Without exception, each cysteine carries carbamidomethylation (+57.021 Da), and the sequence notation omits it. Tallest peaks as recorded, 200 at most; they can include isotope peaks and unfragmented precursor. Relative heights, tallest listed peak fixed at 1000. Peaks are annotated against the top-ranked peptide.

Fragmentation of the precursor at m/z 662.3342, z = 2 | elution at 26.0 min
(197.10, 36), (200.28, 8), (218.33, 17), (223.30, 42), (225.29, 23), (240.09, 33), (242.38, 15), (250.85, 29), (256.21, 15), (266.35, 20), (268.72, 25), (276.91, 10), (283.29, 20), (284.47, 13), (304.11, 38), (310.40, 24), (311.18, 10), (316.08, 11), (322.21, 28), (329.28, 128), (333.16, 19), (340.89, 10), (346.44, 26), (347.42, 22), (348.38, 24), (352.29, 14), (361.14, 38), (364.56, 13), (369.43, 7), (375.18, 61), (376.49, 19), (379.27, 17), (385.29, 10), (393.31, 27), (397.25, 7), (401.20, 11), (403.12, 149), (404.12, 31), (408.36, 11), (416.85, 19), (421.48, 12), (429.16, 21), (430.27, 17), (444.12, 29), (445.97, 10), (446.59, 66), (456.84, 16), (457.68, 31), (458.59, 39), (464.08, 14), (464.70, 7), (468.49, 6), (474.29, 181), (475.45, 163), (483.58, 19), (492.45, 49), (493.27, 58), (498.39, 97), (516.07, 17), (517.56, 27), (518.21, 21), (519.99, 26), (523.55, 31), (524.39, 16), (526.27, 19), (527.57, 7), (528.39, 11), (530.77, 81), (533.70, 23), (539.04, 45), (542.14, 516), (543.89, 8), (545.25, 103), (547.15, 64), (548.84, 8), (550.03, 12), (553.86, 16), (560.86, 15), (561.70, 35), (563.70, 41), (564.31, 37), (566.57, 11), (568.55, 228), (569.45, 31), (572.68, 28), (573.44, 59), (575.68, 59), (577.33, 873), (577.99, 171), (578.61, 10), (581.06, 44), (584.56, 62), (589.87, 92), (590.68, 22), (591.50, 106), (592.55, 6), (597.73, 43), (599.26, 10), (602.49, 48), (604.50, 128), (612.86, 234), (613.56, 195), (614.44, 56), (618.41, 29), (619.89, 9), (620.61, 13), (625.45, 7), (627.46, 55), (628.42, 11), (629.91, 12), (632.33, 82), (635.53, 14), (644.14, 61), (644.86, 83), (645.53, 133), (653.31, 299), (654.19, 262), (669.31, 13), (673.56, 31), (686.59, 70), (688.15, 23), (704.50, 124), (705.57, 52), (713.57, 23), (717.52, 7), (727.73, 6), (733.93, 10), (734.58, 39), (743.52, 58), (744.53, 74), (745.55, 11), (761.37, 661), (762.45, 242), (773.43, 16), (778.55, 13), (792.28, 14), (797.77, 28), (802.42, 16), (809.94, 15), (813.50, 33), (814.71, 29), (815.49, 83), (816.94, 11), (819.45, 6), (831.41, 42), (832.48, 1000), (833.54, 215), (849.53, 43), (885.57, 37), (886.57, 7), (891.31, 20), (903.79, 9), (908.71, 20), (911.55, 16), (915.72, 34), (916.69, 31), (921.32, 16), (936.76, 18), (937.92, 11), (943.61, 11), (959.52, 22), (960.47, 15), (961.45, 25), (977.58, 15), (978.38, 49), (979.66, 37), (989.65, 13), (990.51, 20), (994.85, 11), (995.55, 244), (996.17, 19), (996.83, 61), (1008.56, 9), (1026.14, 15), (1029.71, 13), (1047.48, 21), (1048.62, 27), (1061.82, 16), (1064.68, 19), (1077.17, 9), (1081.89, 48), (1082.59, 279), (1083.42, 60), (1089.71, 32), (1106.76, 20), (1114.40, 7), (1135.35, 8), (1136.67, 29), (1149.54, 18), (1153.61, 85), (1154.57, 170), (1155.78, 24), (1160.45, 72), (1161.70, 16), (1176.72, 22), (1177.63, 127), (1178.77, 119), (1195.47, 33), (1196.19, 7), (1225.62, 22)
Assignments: 329.28 -> b4, 346.44 -> y3, 474.29 -> b5-H2O, 492.45 -> b5, 498.39 -> y9(2+), 542.14 -> y10(2+), 545.25 -> b6-H2O, 568.55 -> y11-H2O(2+), 577.33 -> y11(2+), 612.86 -> y12(2+), 653.31 -> prec-H2O(2+), 704.50 -> y6, 705.57 -> y6 isotope, 743.52 -> y7-H2O, 761.37 -> y7, 762.45 -> y7 isotope, 815.49 -> y8-NH3, 831.41 -> b9-H2O, 832.48 -> y8, 833.54 -> y8 isotope, 849.53 -> b9, 961.45 -> b10-NH3, 995.55 -> y9, 1082.59 -> y10, 1083.42 -> y10 isotope, 1153.61 -> y11, 1177.63 -> b12, 1178.77 -> b12 isotope
Assignment: VAASYAGNDEKAK (confident)
Mods: none
Chemical formula: C56H90N16O21
Calculated mass: 1322.6466 Da
Precursor mass error: +5.4 ppm
Share of listed intensity explained: 53%
Bond coverage: 10 of 12
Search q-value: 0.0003
Order taken from the database: N8-D9, K11-A12

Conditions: Conditions of this sample: material: root nodule bacteroids. Protein digestion was performed with trypsin. Precursors were fragmented using CID; instrument: LTQ Orbitrap. Fragment masses are of low resolution, good to about 0.5 m/z.